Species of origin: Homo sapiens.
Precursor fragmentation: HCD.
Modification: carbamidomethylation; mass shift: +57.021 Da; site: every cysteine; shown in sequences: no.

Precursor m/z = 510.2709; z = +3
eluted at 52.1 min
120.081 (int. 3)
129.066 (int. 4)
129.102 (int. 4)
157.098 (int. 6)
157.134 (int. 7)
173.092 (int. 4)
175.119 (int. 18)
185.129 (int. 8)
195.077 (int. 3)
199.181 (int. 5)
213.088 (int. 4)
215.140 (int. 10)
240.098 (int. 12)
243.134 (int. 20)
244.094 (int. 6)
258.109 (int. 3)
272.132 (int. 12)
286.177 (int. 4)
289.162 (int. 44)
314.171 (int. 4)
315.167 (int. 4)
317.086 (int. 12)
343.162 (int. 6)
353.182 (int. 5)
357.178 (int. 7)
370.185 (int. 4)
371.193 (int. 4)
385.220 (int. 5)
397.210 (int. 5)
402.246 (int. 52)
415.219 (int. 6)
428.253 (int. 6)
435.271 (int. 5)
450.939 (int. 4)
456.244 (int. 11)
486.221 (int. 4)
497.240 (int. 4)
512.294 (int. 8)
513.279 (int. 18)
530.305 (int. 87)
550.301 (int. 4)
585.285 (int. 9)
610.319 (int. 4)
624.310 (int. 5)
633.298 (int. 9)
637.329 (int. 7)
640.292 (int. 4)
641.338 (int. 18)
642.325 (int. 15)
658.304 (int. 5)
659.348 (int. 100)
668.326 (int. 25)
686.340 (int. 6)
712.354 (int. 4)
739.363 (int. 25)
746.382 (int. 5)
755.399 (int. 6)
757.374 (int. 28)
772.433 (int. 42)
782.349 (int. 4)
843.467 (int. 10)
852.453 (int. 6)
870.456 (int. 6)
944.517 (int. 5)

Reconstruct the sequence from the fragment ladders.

Neutral precursor mass: 1527.791 Da, from m/z 510.2709 at charge 3+.

In the y series, reading runs from the C-terminus and begins at water plus a proton (19.018):
y1 175.119: +156.101 = R
y2 289.162: +114.043 = N
y3 402.246: +113.084 = L/I
y4 530.305: +128.059 = Q
y5 659.348: +129.043 = E
y6 772.433: +113.085 = L/I
y7 843.467: +71.034 = A
y8 944.517: +101.050 = T
What is left from the last y ion to MH+: 584.28 = an unread stretch

The b ladder begins at 1.007 (a proton) and is read from the N-terminus:
b 157.098: +156.091 = a gap (could be R, or G + V, in either order)
b 343.162: +186.064 = a gap (could be W, or A + D, or E + G, in either order)
b 456.244: +113.082 = L/I
b 585.285: +129.041 = E
b 686.340: +101.055 = T
b 757.374: +71.034 = A
b 870.456: +113.082 = L/I

That gives [gap 156.091][gap 186.064]LETALEQLNR; these steps do not settle the rest. Leu and Ile weigh the same, so both are written L.

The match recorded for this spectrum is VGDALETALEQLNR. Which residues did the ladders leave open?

156.091: VG, 156.090 by calculation
186.064: DA, 186.064 by calculation
Whole peptide: calculated 1527.789 Da, measured 1527.791.

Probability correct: 0.99
Assignments: 175.119 [y1], 289.162 [y2], 402.246 [y3], 530.305 [y4], 659.348 [y5], 772.433 [y6], 843.467 [y7], 944.517 [y8], 157.098 [b2], 343.162 [b4], 456.244 [b5], 585.285 [b6], 686.340 [b7], 757.374 [b8], 870.456 [b9], 385.220 [y3-NH3], 512.294 [y4-H2O], 513.279 [y4-NH3], 641.338 [y5-H2O], 642.325 [y5-NH3], 755.399 [y6-NH3], 668.326 [b7-H2O], 739.363 [b8-H2O], 852.453 [b9-H2O], 129.102 [a2], 315.167 [a4], 428.253 [a5], 157.134 [internal-AL-CO], 173.092 [internal-TA], 185.129 [internal-AL], 215.140 [internal-LE-CO], 240.098 [internal-EQ-H2O], 243.134 [internal-LE], 244.094 [internal-GDA], 258.109 [internal-EQ], 286.177 [internal-TAL], 314.171 [internal-ALE], 353.182 [internal-LEQ-H2O], 357.178 [internal-GDAL], 371.193 [internal-LEQ], 415.219 [internal-ALET]